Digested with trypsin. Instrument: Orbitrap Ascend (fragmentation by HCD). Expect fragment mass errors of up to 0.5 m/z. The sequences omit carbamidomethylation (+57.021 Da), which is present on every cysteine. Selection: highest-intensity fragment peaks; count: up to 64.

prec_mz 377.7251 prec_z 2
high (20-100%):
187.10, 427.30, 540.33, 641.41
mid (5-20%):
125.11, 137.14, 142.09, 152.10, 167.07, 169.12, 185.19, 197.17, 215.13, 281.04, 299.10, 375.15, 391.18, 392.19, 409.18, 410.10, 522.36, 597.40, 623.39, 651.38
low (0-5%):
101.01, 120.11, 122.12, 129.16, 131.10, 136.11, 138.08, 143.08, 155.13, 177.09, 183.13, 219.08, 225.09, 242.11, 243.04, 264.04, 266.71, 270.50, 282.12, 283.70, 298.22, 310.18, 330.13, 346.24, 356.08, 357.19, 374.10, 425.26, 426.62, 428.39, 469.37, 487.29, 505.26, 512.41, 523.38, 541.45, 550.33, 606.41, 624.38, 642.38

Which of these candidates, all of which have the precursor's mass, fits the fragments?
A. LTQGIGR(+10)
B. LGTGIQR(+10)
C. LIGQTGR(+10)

LTQGIGR(+10), listed as A. For the b and y ions, the match counts are 6 for A, 4 for B and 3 for C.

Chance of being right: 0.95
What each peak is: 185.19 [y1+ +R(+10)], 242.11 [y2+ +G], 540.33 [y5+ +QGI], 641.41 [y6+ +T], 215.13 [b2+ +LT], 225.09 [y2-NH3+], 623.39 [y6-H2O+], 197.17 [b2-H2O+], 187.10 [a2+], 541.45 [y5+ iso1], 642.38 [y6+ iso1]